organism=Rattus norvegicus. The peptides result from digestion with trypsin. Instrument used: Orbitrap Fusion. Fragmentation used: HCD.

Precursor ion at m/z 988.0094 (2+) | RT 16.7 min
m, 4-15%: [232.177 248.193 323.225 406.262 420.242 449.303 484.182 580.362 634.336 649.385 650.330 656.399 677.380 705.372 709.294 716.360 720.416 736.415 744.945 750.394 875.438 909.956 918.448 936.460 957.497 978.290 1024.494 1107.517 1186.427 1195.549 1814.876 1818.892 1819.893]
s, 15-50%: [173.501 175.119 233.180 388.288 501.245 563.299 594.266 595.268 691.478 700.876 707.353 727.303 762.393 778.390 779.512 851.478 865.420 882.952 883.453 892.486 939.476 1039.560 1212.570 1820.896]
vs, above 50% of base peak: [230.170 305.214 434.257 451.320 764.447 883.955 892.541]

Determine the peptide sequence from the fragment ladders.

The precursor at m/z 988.0094 with charge 2+ has a neutral mass of 1974.004 Da.

For the y series, read from the C-terminus and start from water plus a proton (19.018):
y1 451.320: +432.302 = K(+304.21)
y2 580.362: +129.042 = E
y4 764.447: +184.085 = a mass that would fit P + S
y5 851.478: +87.031 = S
y7 1039.560: +188.082 = a mass that would fit S + T
Mass difference, last y ion to MH+: 935.45 = a gap of unknown composition

Beginning at a proton (1.007), read the b ions from the N-terminus:
b1 434.257: +433.250 = E with the terminal +304.21
b2 563.299: +129.042 = E
b3 650.330: +87.031 = S
b4 707.353: +57.023 = G
b5 778.390: +71.037 = A
b6 865.420: +87.030 = S
b7 936.460: +71.040 = A

These steps get as far as [+304.2071]-EESGASA{188.082}S{184.085}EK[+304.2071], leaving the gaps open.

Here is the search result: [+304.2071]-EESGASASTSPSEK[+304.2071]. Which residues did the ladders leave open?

ST accounts for the 188.082 gap (calc. 188.080).
PS accounts for the 184.085 gap (calc. 184.085).
Total: 1974.004 Da calculated, 1974.004 Da from the precursor.

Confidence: 0.99
Assignments:
cleaved tag	305.214
a1	406.262
b1	434.257
y1	451.320
b2	563.299
y2	580.362
y3-H2O	649.385
b3	650.330
b4	707.353
a5	750.394
y4	764.447
b5	778.390
y5	851.478
b6	865.420
b7-H2O	918.448
b7	936.460
y7	1039.560